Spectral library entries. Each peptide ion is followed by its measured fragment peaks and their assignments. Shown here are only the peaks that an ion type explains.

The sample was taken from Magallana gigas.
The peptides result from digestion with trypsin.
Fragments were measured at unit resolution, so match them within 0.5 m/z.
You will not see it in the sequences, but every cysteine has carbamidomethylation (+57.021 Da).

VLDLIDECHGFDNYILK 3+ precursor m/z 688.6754
m/z=213.1, i=2, ion=b2
m/z=328.2, i=4, ion=b3
m/z=441.3, i=3, ion=b4
m/z=442.3, i=1, ion=b4+i
m/z=655.9, i=3, ion=y16^3
m/z=756.1, i=22, ion=y12^2 or b13-H2O^2
m/z=812.6, i=25, ion=y13^2
m/z=869.2, i=13, ion=y14^2
m/z=926.6, i=100, ion=y15^2
m/z=983.2, i=8, ion=y16^2
How sure: 99%

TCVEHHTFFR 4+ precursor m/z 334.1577
m/z=120.1, i=5, ion=immonium F
m/z=262.1, i=4, ion=b2
m/z=314.6, i=14, ion=b5^2
m/z=322.4, i=31, ion=y2
m/z=325.3, i=62, ion=y7^3
m/z=358.4, i=32, ion=y8^3
m/z=361.1, i=3, ion=b3
m/z=382.9, i=12, ion=b6^2
m/z=411.7, i=100, ion=y9^3
m/z=413.8, i=8, ion=y6-H2O^2
m/z=422.9, i=10, ion=y6^2
m/z=433.3, i=10, ion=b7^2
m/z=469.3, i=4, ion=y3
How sure: 99%